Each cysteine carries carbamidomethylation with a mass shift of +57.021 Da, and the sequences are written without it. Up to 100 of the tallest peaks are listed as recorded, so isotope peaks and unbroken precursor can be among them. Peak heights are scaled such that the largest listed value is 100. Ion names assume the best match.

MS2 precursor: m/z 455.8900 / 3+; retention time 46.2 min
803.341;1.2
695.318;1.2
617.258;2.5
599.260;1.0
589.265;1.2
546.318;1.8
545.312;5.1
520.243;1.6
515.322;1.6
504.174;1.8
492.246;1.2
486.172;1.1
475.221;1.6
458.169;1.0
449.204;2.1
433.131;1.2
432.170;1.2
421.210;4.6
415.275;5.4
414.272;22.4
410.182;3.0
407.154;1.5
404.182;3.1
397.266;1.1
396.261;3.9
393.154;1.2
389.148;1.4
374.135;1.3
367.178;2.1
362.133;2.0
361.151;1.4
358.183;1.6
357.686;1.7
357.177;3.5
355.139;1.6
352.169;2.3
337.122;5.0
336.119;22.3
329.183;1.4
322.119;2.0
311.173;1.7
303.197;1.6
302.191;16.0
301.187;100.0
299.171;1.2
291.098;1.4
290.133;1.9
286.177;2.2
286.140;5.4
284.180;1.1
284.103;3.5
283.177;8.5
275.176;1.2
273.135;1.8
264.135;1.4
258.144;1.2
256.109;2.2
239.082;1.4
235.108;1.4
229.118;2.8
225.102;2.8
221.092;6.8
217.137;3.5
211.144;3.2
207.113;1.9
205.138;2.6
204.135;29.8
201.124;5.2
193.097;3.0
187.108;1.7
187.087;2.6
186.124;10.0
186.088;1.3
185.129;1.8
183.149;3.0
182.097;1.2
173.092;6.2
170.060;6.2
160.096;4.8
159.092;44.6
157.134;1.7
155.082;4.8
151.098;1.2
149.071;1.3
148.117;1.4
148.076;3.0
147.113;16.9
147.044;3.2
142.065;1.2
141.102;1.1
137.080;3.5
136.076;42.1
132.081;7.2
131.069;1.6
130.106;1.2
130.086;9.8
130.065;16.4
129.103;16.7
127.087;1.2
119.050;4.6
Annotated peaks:
147.113 → y(1)+
204.135 → y(2)+
301.187 → y(3)+
151.098 → y(3)++
414.272 → y(4)+
545.312 → y(5)+
221.092 → b(2)+
336.119 → b(3)+
449.204 → b(4)+
520.243 → b(5)+
129.103 → y(1)-H2O+
130.086 → y(1)-NH3+
186.124 → y(2)-H2O+
187.108 → y(2)-NH3+
283.177 → y(3)-H2O+
396.261 → y(4)-H2O+
357.686 → y(6)-NH3++
617.258 → b(6)-H2O+
803.341 → b(7)-H2O+
193.097 → a(2)+
421.210 → a(4)+
492.246 → a(5)+
127.087 → int PG-CO
155.082 → int PG
157.134 → int LA-CO
183.149 → int IP-CO
185.129 → int LA
201.124 → int DL-CO
211.144 → int IP
229.118 → int DL
286.140 → int GDL
357.177 → int GDLA
136.076 → imm Y
159.092 → imm W
130.106 → y(1)-H2O+ isotope
137.080 → imm Y isotope
148.117 → y(1)+ isotope
160.096 → imm W isotope
205.138 → y(2)+ isotope
284.180 → y(3)-H2O+ isotope
302.191 → y(3)+ isotope
337.122 → b(3)+ isotope
358.183 → int GDLA isotope
397.266 → y(4)-H2O+ isotope
415.275 → y(4)+ isotope
546.318 → y(5)+ isotope
Candidate sequences: {"YGDLAN[Deamidated]WMIPGK": "confident, 98%"}
Mods: deamidation on N6; Chemical formula: C63H92N14O18S; Calculated monoisotopic mass: 1364.6435 Da; Observed mass: 1364.648 Da

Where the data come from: Species sampled: Homo sapiens. Protease used: trypsin. Peptide fragmentation: HCD.